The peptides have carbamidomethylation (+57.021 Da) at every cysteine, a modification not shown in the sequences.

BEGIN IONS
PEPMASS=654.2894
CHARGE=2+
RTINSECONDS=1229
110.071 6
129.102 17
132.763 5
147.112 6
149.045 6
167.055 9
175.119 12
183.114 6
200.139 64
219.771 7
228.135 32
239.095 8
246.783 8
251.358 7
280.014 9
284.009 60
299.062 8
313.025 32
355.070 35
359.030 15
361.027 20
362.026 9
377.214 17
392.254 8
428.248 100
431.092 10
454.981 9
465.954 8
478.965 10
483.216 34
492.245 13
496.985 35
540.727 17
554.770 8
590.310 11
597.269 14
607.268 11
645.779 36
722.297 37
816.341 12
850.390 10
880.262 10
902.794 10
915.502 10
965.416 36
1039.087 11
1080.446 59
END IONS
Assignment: NLDDKDDDTTR (0.99)
Modifications: none
Molecular formula: C50H82N16O25
Theoretical neutral mass: 1306.5637 Da
Share of listed intensity explained: 44%
Backbone bonds with an ion: 9 of 10
Source protein: AT-rich interactive domain-containing protein 4B (ARID4B, Q4LE39)
Protein positions: 499-509
Measured neutral mass: 1306.564 Da
Order not shown by the fragments: none
Labelled peaks: 175.119 -> y1 | 200.139 -> a2 | 228.135 -> b2 | 377.214 -> y3 | 483.216 -> y8++ | 492.245 -> y4 | 540.727 -> y9++ | 597.269 -> y10++ | 607.268 -> y5 | 645.779 -> parent-NH3++ | 722.297 -> y6 | 816.341 -> b7 | 850.390 -> y7 | 965.416 -> y8 | 1080.446 -> y9

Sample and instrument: Derived from Homo sapiens. Fragmentation type: HCD.